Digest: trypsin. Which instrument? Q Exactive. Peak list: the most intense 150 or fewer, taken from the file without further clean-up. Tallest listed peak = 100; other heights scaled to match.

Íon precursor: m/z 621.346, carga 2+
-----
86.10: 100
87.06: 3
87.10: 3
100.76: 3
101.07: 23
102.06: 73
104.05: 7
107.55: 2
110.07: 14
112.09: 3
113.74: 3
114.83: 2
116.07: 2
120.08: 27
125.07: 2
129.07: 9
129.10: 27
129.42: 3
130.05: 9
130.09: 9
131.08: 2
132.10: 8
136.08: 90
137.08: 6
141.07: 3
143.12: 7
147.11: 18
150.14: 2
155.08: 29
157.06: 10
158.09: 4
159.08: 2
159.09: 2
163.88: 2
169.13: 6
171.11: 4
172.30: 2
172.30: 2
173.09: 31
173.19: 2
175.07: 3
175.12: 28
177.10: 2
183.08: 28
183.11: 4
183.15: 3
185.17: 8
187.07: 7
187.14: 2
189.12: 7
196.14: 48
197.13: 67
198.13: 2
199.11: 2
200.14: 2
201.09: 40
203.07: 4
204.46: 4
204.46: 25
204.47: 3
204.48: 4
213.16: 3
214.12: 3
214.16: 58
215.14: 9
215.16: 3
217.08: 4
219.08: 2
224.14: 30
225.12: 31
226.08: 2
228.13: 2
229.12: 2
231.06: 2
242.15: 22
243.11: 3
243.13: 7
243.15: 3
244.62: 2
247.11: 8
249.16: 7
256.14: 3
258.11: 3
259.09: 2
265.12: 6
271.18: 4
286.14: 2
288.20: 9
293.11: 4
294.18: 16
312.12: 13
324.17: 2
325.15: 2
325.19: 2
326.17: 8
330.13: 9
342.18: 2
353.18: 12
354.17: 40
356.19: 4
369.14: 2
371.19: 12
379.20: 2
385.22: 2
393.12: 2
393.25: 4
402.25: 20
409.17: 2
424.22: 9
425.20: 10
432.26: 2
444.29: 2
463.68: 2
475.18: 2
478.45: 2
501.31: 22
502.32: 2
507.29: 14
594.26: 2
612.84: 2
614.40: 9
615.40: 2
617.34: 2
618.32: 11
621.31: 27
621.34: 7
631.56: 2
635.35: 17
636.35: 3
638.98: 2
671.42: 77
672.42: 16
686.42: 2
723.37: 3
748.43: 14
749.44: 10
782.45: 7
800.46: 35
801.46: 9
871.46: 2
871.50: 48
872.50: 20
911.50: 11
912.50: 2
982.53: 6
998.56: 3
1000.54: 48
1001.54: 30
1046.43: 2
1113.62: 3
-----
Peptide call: QLEEQLLAAAR [very likely, 85%]
Cleavages seen: 6 of 10 | Protein match: Conserved oligomeric Golgi complex subunit 7 (COG7, A0A1Q9EZQ5) | Residues whose order the peaks leave open: E4-Q5, L7-A10
Peak labels:
- 86.10: imm. L/I
- 87.10: imm. L/I 13C
- 101.07: a1
- 102.06: imm. E
- 112.09: imm. R-NH3
- 158.09: y1-NH3
- 175.12: y1
- 214.12: int AAA
- 214.16: a2
- 215.16: a2 13C
- 224.14: b2-H2O
- 225.12: b2-NH3
- 242.15: b2
- 243.15: b2 13C
- 353.18: b3-H2O
- 354.17: b3-NH3
- 371.19: b3
- 501.31: y5
- 502.32: y5 13C
- 614.40: y6
- 615.40: y6 13C
- 723.37: b6-H2O
- 871.50: y8
- 872.50: y8 13C
- 982.53: y9-H2O
- 1000.54: y9
- 1001.54: y9 13C
- 1113.62: y10